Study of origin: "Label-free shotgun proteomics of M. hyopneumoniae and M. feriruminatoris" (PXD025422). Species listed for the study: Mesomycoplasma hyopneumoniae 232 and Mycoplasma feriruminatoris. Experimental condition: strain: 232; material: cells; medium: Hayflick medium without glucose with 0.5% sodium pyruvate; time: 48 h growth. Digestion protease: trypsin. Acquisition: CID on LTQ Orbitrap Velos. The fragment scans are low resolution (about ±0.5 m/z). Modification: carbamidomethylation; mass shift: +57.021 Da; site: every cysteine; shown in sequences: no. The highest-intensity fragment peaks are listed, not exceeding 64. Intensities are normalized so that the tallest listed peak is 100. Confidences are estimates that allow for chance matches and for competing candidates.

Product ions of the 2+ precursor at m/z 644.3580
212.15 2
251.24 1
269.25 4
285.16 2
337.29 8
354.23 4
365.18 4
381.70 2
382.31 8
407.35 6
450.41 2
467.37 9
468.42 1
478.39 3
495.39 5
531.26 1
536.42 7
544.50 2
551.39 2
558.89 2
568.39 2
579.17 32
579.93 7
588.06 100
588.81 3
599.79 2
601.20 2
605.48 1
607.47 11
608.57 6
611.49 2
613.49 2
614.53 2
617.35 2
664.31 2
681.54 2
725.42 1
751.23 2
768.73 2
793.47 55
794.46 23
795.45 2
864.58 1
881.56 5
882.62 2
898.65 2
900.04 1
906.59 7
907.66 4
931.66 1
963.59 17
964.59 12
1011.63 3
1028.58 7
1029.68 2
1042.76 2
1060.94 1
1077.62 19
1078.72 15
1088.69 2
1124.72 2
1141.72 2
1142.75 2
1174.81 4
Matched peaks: [(354.23, "a4"), (365.18, "b4-NH3"), (382.31, "b4"), (407.35, "y3"), (467.37, "a5"), (478.39, "b5-NH3"), (495.39, "b5"), (536.42, "y4"), (579.17, "y10-H2O(2+)"), (588.06, "y10(2+)"), (607.47, "y5"), (681.54, "b6"), (793.47, "y6"), (794.46, "y6+i"), (881.56, "b8"), (882.62, "b8+i"), (906.59, "y7"), (907.66, "y7+i"), (963.59, "y8"), (964.59, "y8+i"), (1011.63, "b9-NH3"), (1028.58, "b9"), (1029.68, "b9+i"), (1077.62, "y9"), (1078.72, "y9+i"), (1124.72, "b10-NH3"), (1141.72, "b10"), (1174.81, "y10")]
Proposed peptides: {"LPNGIWAEFLK": "secure"}
Modifications: none; Calculated mass: 1286.7023 Da; Precursor error: -0.7 ppm; Explained intensity: 82%; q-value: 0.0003; Species: Mesomycoplasma hyopneumoniae; Neutral mass: 1286.701 Da